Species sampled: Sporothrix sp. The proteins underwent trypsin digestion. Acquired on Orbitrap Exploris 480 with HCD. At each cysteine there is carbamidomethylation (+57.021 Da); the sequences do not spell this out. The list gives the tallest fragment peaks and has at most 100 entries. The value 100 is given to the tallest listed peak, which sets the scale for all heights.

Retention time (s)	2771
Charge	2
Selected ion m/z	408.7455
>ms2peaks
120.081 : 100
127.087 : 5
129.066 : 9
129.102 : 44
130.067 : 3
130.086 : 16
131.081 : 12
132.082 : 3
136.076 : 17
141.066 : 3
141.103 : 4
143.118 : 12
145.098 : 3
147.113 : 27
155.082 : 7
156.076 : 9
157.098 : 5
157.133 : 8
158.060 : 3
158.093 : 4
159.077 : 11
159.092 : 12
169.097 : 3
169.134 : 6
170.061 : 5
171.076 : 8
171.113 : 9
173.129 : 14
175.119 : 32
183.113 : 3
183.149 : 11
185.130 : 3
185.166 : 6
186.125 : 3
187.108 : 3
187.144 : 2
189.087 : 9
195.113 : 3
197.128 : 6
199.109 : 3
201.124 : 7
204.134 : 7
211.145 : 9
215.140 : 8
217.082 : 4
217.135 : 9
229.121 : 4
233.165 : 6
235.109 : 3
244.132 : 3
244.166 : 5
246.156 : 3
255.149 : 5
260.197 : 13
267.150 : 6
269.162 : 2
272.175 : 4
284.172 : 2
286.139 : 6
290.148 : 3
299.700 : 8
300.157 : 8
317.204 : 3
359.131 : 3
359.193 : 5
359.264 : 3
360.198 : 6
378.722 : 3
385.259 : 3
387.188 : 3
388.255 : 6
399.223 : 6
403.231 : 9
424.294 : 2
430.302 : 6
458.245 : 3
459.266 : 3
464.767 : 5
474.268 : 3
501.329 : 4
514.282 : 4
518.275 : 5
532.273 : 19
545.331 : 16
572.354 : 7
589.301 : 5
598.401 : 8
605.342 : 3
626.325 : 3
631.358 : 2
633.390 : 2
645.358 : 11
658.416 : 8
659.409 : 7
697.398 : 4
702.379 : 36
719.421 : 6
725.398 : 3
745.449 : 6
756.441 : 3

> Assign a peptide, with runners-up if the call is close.
ASLDAVLK, probability 99%

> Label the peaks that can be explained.
129.102 y1-H2O | 130.086 y1-NH3 | 131.081 a2 | 141.066 b2-H2O | 147.113 y1 | 159.077 b2 | 244.166 a3 | 260.197 y2 | 359.193 a4 | 359.264 y3 | 387.188 b4 | 430.302 y4 | 545.331 y5 | 658.416 y6 | 745.449 y7

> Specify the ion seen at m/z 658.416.
The signal at m/z 658.416 is annotated y6: the last 6 residues (LDAVLK), charge 1+.

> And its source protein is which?
Amino acid transporter transmembrane domain-containing protein (SEUCBS140593_004915, A0ABP0BTU5, Sporothrix eucalyptigena), residues 336 to 343.